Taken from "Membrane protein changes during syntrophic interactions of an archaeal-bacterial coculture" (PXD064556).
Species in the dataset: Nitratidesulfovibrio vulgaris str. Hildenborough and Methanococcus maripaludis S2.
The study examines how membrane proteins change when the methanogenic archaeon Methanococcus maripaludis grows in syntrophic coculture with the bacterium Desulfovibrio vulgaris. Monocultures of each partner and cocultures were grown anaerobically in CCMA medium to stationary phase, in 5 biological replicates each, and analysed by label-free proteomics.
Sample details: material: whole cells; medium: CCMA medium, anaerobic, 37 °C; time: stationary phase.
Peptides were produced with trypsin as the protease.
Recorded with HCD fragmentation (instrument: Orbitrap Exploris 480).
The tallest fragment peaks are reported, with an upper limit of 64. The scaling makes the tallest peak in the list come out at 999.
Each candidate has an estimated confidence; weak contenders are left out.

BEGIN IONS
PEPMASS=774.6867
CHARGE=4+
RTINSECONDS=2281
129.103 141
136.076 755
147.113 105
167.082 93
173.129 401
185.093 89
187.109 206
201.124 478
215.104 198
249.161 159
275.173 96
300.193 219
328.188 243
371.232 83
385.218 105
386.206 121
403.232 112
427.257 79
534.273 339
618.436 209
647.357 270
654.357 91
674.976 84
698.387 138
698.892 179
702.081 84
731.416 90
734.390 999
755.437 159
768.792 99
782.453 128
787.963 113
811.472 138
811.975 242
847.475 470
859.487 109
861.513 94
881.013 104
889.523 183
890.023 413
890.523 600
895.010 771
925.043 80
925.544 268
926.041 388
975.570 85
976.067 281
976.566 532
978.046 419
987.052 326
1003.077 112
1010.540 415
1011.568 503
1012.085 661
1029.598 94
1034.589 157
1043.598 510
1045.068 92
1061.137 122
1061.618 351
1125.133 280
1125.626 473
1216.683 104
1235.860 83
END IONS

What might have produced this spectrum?
  DVLVGIDKHKPTIFPGAPSIYISLMQQK (prob. 0.99)

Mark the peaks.
129.103 is y1-H2O, 136.076 is imm(Y), 147.113 is y1, 167.082 is int. PS-H2O, 173.129 is int. SI-CO, 185.093 is int. PS, 187.109 is a2, 201.124 is int. SI, 215.104 is b2, 275.173 is y2, 300.193 is a3, 328.188 is b3, 385.218 is y3-H2O, 386.206 is y3-NH3, 403.232 is y3, 427.257 is b4, 534.273 is y4, 647.357 is y5, 654.357 is y11^2, 734.390 is y6, 782.453 is b14^2, 847.475 is y7, 859.487 is b16^2, 895.010 is b17^2, 978.046 is b19-H2O^2, 987.052 is b19^2, 1010.540 is y8, 1034.589 is b20-H2O^2, 1043.598 is b20^2, 1125.133 is b21^2, 1125.626 is b21^2+i

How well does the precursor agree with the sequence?
m/z (calc) = 774.6795; error = +9.3 ppm.